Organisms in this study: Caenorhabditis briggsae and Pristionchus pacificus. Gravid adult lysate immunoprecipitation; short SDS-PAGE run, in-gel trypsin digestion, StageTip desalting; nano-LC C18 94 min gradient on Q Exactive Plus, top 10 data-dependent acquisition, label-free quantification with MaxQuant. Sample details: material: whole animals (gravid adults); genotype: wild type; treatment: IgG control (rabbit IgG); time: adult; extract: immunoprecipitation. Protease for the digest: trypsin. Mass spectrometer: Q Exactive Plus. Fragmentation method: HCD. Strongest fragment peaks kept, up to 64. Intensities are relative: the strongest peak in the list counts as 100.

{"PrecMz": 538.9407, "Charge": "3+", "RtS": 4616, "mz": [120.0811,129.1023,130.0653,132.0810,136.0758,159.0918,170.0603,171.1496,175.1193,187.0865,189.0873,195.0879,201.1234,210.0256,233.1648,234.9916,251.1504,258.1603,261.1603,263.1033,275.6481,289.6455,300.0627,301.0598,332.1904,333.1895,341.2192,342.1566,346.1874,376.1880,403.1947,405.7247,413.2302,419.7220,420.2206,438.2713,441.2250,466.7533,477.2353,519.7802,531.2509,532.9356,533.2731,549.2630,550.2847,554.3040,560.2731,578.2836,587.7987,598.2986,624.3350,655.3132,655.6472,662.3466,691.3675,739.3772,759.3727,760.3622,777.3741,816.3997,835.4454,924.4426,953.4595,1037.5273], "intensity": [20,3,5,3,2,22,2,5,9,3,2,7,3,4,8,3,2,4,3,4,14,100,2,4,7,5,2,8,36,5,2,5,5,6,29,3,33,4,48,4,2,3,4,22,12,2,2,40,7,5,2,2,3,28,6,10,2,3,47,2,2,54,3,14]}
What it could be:
1. HGFVHLFDLESGTR [high]
Molecular formula: C73H107N21O21
Calculated mass: 1613.7950 Da
Matched intensity: 82%
Neutral mass: 1613.800 Da
What each peak is: 175.12: y1+ +R | 333.19: y3+ +GT | 420.22: y4+ +S | 549.26: y5+ +E | 662.35: y6+ +L | 777.37: y7+ +D | 924.44: y8+ +F | 1037.53: y9+ +L | 587.80: y10++ +H | 739.38: y13++ +GFV | 195.09: b2+ +HG | 342.16: b3+ +F | 441.23: b4+ +V | 578.28: b5+ +H | 289.65: b5++ | 691.37: b6+ +L | 346.19: b6++ | 419.72: b7++ +F | 953.46: b8+ +D | 477.24: b8++ | 598.30: b10++ +LE | 403.19: y4-NH3+ | 531.25: y5-H2O+ | 560.27: b5-H2O+ | 413.23: a4+ | 550.28: a5+ | 532.94: precursor-H2O+++ | 233.16: int(LF-CO) | 251.15: int(HL) | 261.16: int(LF) | 263.10: int(FD) | 376.19: int(LFD) | 120.08: Imm-F | 533.27: precursor-H2O+++ isotope